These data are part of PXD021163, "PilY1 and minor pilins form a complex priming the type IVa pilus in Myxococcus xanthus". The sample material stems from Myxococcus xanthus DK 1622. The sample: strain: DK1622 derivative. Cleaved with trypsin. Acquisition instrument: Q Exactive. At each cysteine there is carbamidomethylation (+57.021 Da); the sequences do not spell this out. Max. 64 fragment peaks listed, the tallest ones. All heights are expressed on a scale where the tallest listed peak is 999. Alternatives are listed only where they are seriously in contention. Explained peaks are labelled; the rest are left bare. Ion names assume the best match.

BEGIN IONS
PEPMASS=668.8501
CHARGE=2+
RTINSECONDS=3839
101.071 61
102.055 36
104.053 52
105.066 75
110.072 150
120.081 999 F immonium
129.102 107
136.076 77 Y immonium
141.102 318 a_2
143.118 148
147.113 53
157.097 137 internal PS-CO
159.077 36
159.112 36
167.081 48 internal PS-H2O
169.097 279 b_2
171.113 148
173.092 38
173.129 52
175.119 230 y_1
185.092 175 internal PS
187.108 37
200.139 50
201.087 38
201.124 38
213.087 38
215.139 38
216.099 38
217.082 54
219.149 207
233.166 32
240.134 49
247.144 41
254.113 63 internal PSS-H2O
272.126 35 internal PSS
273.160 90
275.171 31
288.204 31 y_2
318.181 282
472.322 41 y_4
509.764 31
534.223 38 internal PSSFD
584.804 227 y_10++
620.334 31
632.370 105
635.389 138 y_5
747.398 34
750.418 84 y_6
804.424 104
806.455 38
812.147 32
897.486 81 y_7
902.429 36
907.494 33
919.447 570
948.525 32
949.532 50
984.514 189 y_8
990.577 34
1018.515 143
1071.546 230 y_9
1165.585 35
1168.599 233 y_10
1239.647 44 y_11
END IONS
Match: PAPSSFDYAIIR [99%]
Chemical formula: C62H93N15O18
Precursor error: +2.5 ppm
Cleavages seen: 10 of 11
Species: Myxococcus xanthus
Residues the ladder does not order: A9-I10